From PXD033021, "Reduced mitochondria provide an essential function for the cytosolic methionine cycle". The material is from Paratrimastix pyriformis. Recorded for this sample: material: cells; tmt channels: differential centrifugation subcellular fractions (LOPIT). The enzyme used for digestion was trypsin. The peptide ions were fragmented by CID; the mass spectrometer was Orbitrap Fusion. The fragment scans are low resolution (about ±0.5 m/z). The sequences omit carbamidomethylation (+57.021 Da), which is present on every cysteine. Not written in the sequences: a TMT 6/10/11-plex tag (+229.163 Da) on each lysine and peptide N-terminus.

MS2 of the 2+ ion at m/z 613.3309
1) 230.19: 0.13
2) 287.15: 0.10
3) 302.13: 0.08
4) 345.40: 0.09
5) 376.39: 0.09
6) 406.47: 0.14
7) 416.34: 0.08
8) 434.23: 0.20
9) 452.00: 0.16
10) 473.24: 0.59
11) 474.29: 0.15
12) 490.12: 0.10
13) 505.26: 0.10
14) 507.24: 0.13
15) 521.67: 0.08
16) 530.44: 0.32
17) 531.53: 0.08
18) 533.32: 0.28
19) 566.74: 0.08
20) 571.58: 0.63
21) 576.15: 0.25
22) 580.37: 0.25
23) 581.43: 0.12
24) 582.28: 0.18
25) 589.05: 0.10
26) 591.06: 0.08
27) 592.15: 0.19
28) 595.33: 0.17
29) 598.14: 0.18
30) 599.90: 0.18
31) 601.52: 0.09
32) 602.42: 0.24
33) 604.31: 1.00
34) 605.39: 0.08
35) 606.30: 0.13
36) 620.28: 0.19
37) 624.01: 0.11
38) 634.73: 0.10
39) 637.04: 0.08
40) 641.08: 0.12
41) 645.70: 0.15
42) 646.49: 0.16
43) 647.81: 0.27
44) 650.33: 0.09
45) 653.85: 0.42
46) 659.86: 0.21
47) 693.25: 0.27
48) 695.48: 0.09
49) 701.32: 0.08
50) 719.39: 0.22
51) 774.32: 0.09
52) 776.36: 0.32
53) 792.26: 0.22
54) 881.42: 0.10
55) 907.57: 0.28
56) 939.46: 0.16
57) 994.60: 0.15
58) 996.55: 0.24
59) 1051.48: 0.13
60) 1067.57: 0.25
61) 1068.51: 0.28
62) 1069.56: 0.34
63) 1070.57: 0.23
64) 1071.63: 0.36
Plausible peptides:
- GFVSVGMSGR (prob. 99%)
Modified residues: only the fixed ones
Theoretical neutral mass: 1224.6488 Da
Precursor error: -1.3 ppm
From protein: Translation machinery-associated protein 46 (PAPYR_2783, A0ABQ8UT89)
Location: 283-292
Species: Paratrimastix pyriformis
Observed mass: 1224.647 Da
Residues the ladder does not order: none
Ion assignments: [(507.24, "y_5"), (606.30, "y_6"), (693.25, "y_7"), (792.26, "y_8"), (939.46, "y_9"), (287.15, "b_1"), (434.23, "b_2"), (533.32, "b_3"), (620.28, "b_4"), (719.39, "b_5"), (776.36, "b_6"), (907.57, "b_7"), (994.60, "b_8"), (1051.48, "b_9"), (302.13, "y_3-NH3"), (490.12, "y_5-NH3"), (774.32, "y_8-H2O"), (416.34, "b_2-H2O"), (701.32, "b_5-H2O"), (505.26, "a_3"), (604.31, "p-H2O++")]